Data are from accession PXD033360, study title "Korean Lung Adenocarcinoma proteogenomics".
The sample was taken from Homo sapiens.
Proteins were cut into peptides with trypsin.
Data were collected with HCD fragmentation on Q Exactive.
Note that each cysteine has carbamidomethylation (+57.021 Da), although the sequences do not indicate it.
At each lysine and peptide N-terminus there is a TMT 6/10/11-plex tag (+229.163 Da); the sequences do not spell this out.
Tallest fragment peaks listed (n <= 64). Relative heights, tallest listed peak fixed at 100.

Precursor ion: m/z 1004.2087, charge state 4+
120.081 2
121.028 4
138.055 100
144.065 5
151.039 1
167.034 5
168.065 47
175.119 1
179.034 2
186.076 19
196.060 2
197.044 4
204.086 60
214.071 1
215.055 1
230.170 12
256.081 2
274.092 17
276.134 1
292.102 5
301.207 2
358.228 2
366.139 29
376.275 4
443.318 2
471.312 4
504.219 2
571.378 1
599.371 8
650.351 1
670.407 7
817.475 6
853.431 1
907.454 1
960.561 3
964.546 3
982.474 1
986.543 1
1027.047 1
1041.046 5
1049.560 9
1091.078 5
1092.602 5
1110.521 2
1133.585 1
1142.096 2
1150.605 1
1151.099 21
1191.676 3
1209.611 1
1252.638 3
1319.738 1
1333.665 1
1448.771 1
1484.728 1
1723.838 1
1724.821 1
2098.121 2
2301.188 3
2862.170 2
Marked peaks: y_1 = 376.275, y_3 = 650.351, y_5 = 907.454, b_1 = 301.207, b_2 = 358.228, b_3 = 471.312, b_4 = 599.371, b_5 = 670.407, b_6 = 817.475, b_7 = 964.546, b_8 = 1092.602, b_9 = 1191.676, b_10 = 1319.738, b_11 = 1448.771, a_3 = 443.318, a_4 = 571.378, oxonium HexNAc fragment = 138.055, oxonium HexNAc fragment = 144.065, oxonium HexNAc-2H2O = 168.065, oxonium HexNAc-H2O = 186.076, oxonium HexNAc = 204.086, oxonium NeuAc-H2O = 274.092, oxonium NeuAc = 292.102, oxonium HexHexNAc = 366.139, Y0^2 = 1049.560, Y1^2 = 1151.099, Y2^2 = 1252.638, Y3^2 = 1333.665, Y0 = 2098.121, Y1 = 2301.188, FQ internal = 276.134, imm(F) = 120.081, whole tag = 230.170
Sequence: AGLQAFFQVQECN(+1913.68)K isolated at M+2 90%
Modified residues: an N-glycan of composition HexNAc4Hex5NeuAc1 on N13; Elemental formula: C161[13C]8H269N27[15N]2O79S; Intensity explained: 87%; Bond coverage: 12 of 13; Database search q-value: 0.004; Protein match: Ceruloplasmin (CP, P00450); Observed mass: 4012.806 Da (M+2 peak); Order taken from the database: C12-N13